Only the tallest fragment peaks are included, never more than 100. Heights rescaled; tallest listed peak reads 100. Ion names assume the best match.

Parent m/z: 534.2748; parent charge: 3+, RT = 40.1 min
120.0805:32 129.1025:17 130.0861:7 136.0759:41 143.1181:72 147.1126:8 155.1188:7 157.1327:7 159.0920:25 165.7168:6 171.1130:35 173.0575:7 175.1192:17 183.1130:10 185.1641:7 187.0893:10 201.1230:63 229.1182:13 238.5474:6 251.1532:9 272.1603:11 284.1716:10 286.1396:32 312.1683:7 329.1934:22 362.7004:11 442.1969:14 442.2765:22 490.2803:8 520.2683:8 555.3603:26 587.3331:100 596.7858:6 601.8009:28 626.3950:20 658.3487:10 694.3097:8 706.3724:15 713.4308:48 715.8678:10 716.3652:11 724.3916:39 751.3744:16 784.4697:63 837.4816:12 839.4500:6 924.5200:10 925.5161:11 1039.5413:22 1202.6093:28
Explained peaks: 587.3331 is y5; 143.1181 is a2; 201.1230 is int(SL); 136.0759 is Y immonium; 724.3916 is y6; 171.1130 is b2; 286.1396 is b3; 601.8009 is y10^2; 1202.6093 is y10; 1039.5413 is y9; 175.1192 is y1; 751.3744 is y13^2; 229.1182 is int(N[+0.9840]I); 837.4816 is y7; 362.7004 is y6^2; 925.5161 is y8 iso1; 716.3652 is y12^2 iso1; 658.3487 is y11^2; 183.1130 is int(SL-H2O); 715.8678 is y12^2; 924.5200 is y8; 520.2683 is y9^2; 490.2803 is y4
Match: VAN[+0.9840]IYDSLHPAMLR (prob. 0.99)
Mods: deamidation on N3; Molecular formula: C71H113N19O21S; Precursor error: -3.3 ppm; Matched intensity: 59%; Bonds covered: 11 of 13; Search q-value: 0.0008; Species: Escherichia coli; Precursor neutral mass: 1599.803 Da; Stretches of unproven order: A11-L13

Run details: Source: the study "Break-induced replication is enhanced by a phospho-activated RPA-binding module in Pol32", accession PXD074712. Organisms in this study: Escherichia coli and Saccharomyces cerevisiae. The sample: material: recombinant Trx-Pol32 RBM (aa 248-264) fusion protein expressed in E. coli; treatment: in vitro kinase reaction with TAP-tagged Cka2. Proteins were proteolysed with trypsin. The mass spectrometer used was Orbitrap Exploris 480, with HCD as the fragmentation method.